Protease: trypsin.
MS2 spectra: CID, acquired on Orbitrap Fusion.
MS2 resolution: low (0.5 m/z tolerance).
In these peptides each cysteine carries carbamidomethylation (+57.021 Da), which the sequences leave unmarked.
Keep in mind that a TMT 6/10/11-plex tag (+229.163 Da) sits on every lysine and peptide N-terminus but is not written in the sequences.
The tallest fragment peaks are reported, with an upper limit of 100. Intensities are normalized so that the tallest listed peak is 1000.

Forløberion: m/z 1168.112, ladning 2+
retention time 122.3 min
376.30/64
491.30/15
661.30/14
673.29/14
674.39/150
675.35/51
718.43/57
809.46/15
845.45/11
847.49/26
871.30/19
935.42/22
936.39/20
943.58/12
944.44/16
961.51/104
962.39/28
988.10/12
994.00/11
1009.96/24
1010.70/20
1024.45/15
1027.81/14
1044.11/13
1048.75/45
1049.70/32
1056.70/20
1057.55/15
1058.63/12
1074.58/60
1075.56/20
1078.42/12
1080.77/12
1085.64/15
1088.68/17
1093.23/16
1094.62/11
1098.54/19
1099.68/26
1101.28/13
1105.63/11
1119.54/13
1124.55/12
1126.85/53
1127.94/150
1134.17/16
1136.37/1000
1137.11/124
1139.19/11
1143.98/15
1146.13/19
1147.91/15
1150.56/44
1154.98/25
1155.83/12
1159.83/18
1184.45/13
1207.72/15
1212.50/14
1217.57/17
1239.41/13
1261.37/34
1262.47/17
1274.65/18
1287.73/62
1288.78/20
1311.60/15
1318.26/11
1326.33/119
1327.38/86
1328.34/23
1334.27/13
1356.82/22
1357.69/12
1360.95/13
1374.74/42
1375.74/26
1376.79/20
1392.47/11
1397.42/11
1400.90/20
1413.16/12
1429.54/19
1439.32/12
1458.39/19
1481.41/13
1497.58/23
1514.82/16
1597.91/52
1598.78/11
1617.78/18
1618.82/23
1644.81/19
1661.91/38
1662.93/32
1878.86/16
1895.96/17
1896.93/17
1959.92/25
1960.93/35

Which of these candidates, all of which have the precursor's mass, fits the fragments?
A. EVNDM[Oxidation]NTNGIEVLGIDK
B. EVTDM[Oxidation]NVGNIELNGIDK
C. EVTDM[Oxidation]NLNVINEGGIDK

C. Compare the matched b and y ions: 5 for A, 10 for B and 18 for C.

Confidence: secure
Ion assignments: b4 = 674.39, y7 = 961.51, y1 = 376.30, y10 = 1287.73, y8 = 1074.58, y5 = 718.43, b4 13C = 675.35, b10 = 1374.74, y13 = 1661.91, y13 13C = 1662.93, y7 13C = 962.39, b10 13C = 1375.74, y6 = 847.49, b10-H2O = 1356.82, b6 = 935.42, y8 13C = 1075.56, y11 = 1400.90, y10 13C = 1288.78